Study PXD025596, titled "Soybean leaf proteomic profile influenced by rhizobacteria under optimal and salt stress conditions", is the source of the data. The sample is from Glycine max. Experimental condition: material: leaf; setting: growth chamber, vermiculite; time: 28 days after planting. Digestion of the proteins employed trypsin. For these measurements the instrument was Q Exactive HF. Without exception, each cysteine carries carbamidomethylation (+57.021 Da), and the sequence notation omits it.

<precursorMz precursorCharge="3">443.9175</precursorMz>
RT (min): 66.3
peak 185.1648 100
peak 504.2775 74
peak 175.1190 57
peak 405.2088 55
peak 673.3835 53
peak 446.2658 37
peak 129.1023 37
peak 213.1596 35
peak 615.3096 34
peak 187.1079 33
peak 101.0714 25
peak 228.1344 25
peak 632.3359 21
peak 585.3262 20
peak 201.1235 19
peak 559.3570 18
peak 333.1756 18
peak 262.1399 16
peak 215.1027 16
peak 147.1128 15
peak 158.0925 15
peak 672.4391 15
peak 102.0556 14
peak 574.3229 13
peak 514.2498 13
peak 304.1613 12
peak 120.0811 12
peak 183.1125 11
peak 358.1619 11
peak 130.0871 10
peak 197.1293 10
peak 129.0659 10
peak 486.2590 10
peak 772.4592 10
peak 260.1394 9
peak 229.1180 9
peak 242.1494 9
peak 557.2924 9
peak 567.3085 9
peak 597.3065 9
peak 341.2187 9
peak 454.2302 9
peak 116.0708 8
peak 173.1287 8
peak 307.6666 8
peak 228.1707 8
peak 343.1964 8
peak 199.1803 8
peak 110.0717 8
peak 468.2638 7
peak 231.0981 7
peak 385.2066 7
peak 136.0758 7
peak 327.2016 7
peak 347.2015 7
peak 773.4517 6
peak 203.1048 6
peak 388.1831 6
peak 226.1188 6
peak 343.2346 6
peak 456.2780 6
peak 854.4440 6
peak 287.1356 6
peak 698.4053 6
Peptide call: VKDIELQVTER, almost certain, 98%
Mods: none
Calculated monoisotopic mass: 1328.7300 Da
Observed mass: 1328.731 Da
Fragment matches: Imm-Q (101.07), Imm-E (102.06), y1-NH3 (158.09), y1 (175.12), b2 (228.17), y2-NH3 (287.14), y2 (304.16), y5-H2O^2 (307.67), int(LQV) (341.22), b3 (343.20), int(DIE) (358.16), y3-NH3 (388.18), y3 (405.21), b4 (456.28), int(KDIE) (486.26), y4 (504.28), b5-H2O (567.31), b5 (585.33), y5-NH3 (615.31), y5 (632.34), b6 (698.41)
Likely co-fragmented peptide: LVVQLADK [z=2] - y1 (147.11), b2 (213.16), y2 (262.14), y3 (333.18), y5 (574.32), y6 (673.38), y7 (772.46)